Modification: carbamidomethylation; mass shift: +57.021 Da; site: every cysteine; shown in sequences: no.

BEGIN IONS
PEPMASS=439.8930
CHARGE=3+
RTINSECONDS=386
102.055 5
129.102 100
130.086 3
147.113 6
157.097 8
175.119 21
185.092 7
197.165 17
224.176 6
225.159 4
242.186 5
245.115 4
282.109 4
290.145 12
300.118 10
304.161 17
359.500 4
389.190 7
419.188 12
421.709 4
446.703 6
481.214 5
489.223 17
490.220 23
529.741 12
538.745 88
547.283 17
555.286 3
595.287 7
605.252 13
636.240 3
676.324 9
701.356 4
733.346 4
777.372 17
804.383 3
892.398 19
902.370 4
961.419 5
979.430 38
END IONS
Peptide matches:
- KLPSDTEKEDR - very strong
PTMs: none
Precursor error: -0.0 ppm
Backbone bonds with an ion: 10 of 10
Organism: Homo sapiens
Neutral mass: 1316.657 Da
Order not shown by the fragments: none
Peak labels: 102.055 -> E immonium, 157.097 -> internal PS-CO, 175.119 -> y1, 185.092 -> internal PS, 224.176 -> b2-H2O, 225.159 -> b2-NH3, 242.186 -> b2, 282.109 -> internal PSD-H2O, 290.145 -> y2, 300.118 -> internal PSD, 359.500 -> y9+++, 389.190 -> y6++, 419.188 -> y3, 446.703 -> y7++, 481.214 -> y8-H2O++, 490.220 -> y8++, 529.741 -> y9-H2O++, 538.745 -> y9++, 547.283 -> y4, 595.287 -> y10++, 676.324 -> y5, 777.372 -> y6, 892.398 -> y7, 961.419 -> y8-H2O, 979.430 -> y8

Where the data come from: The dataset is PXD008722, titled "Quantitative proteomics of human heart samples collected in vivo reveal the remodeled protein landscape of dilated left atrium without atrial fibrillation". Organism of origin: Homo sapiens. Experimental condition: material: right atrium biopsy; clinical group: mitral valve regurgitation; fraction: 5. The digest was prepared with trypsin. Precursors were fragmented using HCD; instrument: Q Exactive.